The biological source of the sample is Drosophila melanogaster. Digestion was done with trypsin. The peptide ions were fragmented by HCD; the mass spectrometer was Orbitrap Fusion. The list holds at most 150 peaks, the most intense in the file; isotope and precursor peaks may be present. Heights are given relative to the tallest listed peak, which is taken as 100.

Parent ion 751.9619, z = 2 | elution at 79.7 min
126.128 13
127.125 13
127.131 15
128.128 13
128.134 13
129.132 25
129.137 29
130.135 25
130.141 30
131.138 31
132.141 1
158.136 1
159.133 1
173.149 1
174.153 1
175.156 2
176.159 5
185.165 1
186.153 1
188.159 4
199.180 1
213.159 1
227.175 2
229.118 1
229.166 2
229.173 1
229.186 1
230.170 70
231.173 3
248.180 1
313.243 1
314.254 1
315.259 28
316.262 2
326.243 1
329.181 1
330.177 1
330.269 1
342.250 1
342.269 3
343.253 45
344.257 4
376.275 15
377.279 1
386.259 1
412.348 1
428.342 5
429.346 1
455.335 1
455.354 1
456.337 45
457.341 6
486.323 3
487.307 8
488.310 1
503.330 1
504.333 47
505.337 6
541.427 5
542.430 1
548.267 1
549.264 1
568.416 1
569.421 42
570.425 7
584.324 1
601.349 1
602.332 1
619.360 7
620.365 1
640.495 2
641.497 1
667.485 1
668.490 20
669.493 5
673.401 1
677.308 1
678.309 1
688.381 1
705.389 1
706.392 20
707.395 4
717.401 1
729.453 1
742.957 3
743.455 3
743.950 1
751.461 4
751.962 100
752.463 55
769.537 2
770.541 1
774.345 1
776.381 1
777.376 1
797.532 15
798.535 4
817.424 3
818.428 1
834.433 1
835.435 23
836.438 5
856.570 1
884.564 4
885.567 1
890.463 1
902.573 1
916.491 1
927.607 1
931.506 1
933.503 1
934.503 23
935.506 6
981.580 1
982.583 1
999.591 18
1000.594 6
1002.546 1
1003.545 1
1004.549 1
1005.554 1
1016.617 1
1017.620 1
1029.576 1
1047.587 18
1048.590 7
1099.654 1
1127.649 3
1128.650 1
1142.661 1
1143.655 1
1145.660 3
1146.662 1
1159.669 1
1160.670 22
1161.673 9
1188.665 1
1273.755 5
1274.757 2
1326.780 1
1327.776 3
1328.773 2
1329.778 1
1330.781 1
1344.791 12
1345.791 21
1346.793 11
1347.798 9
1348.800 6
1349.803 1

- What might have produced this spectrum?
  [+229.1629]-ILLVESDQK[+229.1629]
ID confidence: confident, 99%
Other possibilities: -

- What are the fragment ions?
  376.28: y1
504.33: y2
619.36: y3
706.39: y4
835.44: y5
934.50: y6
1047.59: y7
1160.67: y8
343.25: b1
456.34: b2
569.42: b3
668.49: b4
797.53: b5
884.56: b6
999.59: b7
1127.65: b8
486.32: y2-H2O
487.31: y2-NH3
601.35: y3-H2O
602.33: y3-NH3
688.38: y4-H2O
817.42: y5-H2O
916.49: y6-H2O
1029.58: y7-H2O
1142.66: y8-H2O
981.58: b7-H2O
315.26: a1
428.34: a2
541.43: a3
640.50: a4
769.54: a5
856.57: a6
1099.65: a8
742.96: prec-H2O^2
751.96: prec^2
185.17: int(LV-CO)
199.18: int(LL-CO)
213.16: int(LV)
227.18: int(LL)
229.12: int(VE)
326.24: int(LLV)
230.17: intact tag
126.13: reporter
127.13: reporter
127.13: reporter
128.13: reporter
128.13: reporter
129.13: reporter
129.14: reporter
130.14: reporter
130.14: reporter
131.14: reporter
132.14: reporter isotope
231.17: intact tag isotope
316.26: a1 isotope
344.26: b1 isotope
377.28: y1 isotope
429.35: a2 isotope
457.34: b2 isotope
488.31: y2-NH3 isotope
505.34: y2 isotope
542.43: a3 isotope
570.43: b3 isotope
620.37: y3 isotope
641.50: a4 isotope
669.49: b4 isotope
707.40: y4 isotope
743.46: prec-H2O^2 isotope
752.46: prec^2 isotope
770.54: a5 isotope
798.54: b5 isotope
818.43: y5-H2O isotope
836.44: y5 isotope
885.57: b6 isotope
935.51: y6 isotope
982.58: b7-H2O isotope
1000.59: b7 isotope
1048.59: y7 isotope
1128.65: b8 isotope
1143.66: y8-H2O isotope
1161.67: y8 isotope

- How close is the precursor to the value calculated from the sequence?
  The deviation from the calculated m/z of 751.9633 is -1.9 ppm.

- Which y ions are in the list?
  y1, y2, y3, y4, y5, y6, y7 and y8.

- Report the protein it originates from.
  Angiotensin-converting enzyme (Ance-3, Q8SXX2), residues 215 to 223.

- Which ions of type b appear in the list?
  b1, b2, b3, b4, b5, b6, b7 and b8.